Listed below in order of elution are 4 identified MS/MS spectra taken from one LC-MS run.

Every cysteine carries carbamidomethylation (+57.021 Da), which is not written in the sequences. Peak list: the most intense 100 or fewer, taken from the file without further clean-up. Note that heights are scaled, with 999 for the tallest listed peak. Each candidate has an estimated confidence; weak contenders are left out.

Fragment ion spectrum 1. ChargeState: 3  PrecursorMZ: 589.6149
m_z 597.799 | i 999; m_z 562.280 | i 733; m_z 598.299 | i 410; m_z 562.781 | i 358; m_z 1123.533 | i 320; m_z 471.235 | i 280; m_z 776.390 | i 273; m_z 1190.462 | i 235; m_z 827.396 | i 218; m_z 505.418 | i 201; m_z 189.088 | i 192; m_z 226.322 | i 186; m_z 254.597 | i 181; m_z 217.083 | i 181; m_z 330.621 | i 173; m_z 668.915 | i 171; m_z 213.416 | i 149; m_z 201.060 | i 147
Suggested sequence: SEENIAPQAAHEEVSR
Estimated confidence: high
Marked peaks: y11 2+ 597.799, y10 2+ 562.280, y11 2+ M+1 598.299, y10 2+ M+1 562.781, y7 827.396, a2 189.088, b2 217.083

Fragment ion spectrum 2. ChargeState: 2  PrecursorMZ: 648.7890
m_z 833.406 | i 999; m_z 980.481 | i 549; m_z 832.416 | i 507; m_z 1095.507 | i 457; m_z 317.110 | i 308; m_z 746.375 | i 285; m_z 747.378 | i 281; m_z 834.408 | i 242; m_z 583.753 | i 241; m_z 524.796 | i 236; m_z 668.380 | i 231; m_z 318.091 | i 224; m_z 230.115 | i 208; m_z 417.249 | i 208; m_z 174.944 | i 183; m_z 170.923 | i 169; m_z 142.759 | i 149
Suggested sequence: SNDFSDDVIQ[+0.9840]R
Estimated confidence: high
Marked peaks: y7 833.406, y8 980.481, y9 1095.507, b3 317.110, y6 746.375, y7 M+1 834.408, y3 417.249

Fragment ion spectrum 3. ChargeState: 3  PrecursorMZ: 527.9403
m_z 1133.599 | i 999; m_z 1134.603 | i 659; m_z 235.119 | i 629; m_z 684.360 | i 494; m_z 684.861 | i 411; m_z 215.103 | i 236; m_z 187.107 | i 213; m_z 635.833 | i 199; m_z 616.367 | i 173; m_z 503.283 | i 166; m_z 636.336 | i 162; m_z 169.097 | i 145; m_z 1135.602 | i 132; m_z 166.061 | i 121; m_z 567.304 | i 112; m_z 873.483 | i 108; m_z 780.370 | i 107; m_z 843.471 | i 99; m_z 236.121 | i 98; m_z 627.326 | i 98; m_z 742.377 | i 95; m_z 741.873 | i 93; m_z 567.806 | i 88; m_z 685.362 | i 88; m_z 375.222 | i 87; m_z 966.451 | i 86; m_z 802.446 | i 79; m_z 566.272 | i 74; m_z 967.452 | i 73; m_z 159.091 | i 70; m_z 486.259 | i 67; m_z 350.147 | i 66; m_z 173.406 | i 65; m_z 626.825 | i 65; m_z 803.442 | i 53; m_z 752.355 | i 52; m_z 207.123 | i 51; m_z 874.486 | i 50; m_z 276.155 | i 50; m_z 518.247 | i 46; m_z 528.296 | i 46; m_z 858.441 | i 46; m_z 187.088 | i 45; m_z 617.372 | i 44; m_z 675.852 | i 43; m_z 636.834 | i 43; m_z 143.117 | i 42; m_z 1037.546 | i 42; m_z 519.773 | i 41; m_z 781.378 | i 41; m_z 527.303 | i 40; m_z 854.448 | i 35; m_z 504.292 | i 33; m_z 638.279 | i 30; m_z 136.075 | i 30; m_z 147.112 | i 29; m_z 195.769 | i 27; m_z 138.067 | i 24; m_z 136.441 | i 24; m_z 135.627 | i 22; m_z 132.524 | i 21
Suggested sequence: VDPHPYAWIQVQ[+0.9840]K
Estimated confidence: very high
Marked peaks: y9 1133.599, y9 M+1 1134.603, internal-PH 235.119, y11 2+ 684.360, y11 2+ M+1 684.861, b2 215.103, a2 187.107, y10 2+ 635.833, y5 616.367, y4 503.283, y10 2+ M+1 636.336, y9 M+2 1135.602, y9 2+ 567.304, y7 873.483, b7 780.370, internal-PH M+1 236.121, y12 2+ M+1 742.377, y12 2+ 741.873, y9 2+ M+1 567.806, y11 2+ M+2 685.362, y3 375.222, b8 966.451, y6 802.446, internal-PHPYA 566.272, b8 M+1 967.452, immonium W 159.091, y4-NH3 486.259, internal-DPH 350.147, y6 M+1 803.442, internal-PHPYAW 752.355, internal-PH-CO 207.123, y7 M+1 874.486, y2 276.155, y5 M+1 617.372, y11-NH3 2+ 675.852, y10 2+ M+2 636.834, b7 M+1 781.378, immonium Y 136.075, y1 147.112

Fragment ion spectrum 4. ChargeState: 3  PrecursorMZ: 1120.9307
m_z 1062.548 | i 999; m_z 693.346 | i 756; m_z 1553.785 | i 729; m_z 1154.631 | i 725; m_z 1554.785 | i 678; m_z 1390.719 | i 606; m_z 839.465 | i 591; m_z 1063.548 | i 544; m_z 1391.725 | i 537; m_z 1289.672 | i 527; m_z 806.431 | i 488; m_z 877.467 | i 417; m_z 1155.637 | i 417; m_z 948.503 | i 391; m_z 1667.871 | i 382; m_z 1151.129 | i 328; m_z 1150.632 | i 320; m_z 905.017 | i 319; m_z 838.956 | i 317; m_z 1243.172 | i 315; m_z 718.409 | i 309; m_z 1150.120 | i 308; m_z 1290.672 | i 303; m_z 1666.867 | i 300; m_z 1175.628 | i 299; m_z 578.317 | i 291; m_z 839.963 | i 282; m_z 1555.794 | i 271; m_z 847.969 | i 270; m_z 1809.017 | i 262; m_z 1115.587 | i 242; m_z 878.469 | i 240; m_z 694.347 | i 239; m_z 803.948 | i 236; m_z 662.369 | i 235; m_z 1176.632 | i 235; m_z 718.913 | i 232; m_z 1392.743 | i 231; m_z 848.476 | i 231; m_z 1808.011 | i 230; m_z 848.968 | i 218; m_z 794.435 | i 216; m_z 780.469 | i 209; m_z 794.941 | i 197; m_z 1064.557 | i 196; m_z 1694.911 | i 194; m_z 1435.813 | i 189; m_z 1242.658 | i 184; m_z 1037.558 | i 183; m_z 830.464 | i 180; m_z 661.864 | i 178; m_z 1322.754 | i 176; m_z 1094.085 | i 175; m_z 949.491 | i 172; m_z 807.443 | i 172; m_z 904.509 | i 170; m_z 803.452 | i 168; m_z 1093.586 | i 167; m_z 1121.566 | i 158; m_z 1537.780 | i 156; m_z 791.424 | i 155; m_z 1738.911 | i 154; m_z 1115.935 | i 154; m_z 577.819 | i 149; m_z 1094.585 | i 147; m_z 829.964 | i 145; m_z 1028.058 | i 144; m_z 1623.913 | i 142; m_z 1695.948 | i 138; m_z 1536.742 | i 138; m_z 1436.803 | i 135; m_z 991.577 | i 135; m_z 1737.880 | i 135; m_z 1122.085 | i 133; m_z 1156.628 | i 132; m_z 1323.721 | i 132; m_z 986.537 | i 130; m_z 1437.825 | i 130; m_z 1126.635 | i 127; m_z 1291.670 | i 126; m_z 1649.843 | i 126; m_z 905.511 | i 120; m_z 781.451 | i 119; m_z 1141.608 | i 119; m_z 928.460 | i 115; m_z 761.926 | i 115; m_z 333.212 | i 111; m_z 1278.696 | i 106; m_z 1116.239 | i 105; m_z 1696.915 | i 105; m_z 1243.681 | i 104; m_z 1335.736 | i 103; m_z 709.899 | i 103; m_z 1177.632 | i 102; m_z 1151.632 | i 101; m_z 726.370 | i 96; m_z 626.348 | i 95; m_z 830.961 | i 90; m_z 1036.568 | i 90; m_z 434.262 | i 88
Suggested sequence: LIARPAGTPNYPALSTAIYTNINAALN[+0.9840]GSTSVK
Estimated confidence: very high
Marked peaks: y11 1062.548, y7 693.346, y15 1553.785, b11 1154.631, y15 M+1 1554.785, y14 1390.719, b17-NH3 2+ 839.465, y11 M+1 1063.548, y14 M+1 1391.725, y13 1289.672, y8 806.431, y9 877.467, b11 M+1 1155.637, y10 948.503, y16 M+1 1667.871, b22 2+ M+2 1151.129, b22 2+ M+1 1150.632, b18 2+ M+1 905.017, b17-H2O 2+ 838.956, b14 2+ 718.409, b22 2+ 1150.120, y13 M+1 1290.672, y16 1666.867, y12 1175.628, y6 578.317, b17-NH3 2+ M+1 839.963, y15 M+2 1555.794, b17 2+ 847.969, b18 M+1 1809.017, y9 M+1 878.469, y7 M+1 694.347, b16-NH3 2+ 803.948, b13 2+ M+1 662.369, y12 M+1 1176.632, b14 2+ M+1 718.913, b17 2+ M+1 848.476, b18 1808.011, b8 780.469, y11 M+2 1064.557, b17 1694.911, b14 1435.813, b24 2+ 1242.658, b13 2+ 661.864, b21 2+ M+1 1094.085, b18 2+ 904.509, b16-H2O 2+ 803.452, b21 2+ 1093.586, b11 2+ 577.819, b21 2+ M+2 1094.585, b20-NH3 2+ 1028.058, b16 1623.913, y15-NH3 1536.742, b10 991.577, y17 1737.880, a11 1126.635, y13 M+2 1291.670, y16-NH3 1649.843, b18 2+ M+2 905.511, b22-NH3 2+ 1141.608, b15 2+ 761.926, y3 333.212, b14-NH3 2+ 709.899, y12 M+2 1177.632, b22 2+ M+3 1151.632, b12 2+ 626.348, b20 2+ 1036.568, y4 434.262

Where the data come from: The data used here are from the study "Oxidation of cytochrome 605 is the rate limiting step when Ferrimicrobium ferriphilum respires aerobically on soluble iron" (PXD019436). The analysed material came from Ferrimicrobium acidiphilum DSM 19497. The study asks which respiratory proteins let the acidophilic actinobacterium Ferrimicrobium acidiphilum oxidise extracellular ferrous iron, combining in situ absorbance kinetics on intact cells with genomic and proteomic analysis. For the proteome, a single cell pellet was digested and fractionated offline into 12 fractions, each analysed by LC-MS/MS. Proteins were proteolysed with trypsin. Run on Orbitrap Fusion, fragmented with HCD.